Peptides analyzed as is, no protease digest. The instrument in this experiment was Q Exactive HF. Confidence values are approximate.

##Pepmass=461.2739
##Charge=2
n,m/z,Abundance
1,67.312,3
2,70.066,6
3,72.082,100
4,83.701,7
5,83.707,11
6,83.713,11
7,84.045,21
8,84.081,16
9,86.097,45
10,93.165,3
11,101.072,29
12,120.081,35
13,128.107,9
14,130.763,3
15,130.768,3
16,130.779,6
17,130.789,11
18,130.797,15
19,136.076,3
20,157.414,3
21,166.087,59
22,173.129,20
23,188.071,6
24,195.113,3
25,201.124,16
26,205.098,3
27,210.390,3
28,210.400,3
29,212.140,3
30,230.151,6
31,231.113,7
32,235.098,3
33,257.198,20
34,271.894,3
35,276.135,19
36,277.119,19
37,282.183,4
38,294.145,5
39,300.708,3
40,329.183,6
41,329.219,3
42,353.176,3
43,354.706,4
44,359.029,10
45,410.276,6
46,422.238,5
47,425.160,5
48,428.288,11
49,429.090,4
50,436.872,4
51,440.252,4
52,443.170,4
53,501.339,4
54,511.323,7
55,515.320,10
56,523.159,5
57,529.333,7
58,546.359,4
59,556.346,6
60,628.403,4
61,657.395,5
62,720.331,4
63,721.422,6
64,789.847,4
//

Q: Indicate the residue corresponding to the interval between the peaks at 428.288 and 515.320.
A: Taking the difference yields 87.032, in agreement with serine (S), residue mass 87.032.

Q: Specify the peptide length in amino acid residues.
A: 8 amino acid residues.

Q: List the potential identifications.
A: VTKVSIQF 0.99

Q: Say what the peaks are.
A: imm V at 72.082, imm Q-17 at 84.045, imm K-17 at 84.081, imm L/I at 86.097, imm Q at 101.072, imm F at 120.081, y1 at 166.087, a2 at 173.129, b2 at 201.124, int TK-18 at 212.140, int TK at 230.151, y2-18 at 276.135, y2-17 at 277.119, y2 at 294.145, int SIQ at 329.183, b3 at 329.219, b4-18 at 410.276, b4 at 428.288, b5 at 515.320, b6 at 628.403, y6 at 721.422

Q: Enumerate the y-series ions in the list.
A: y1, y2 and y6.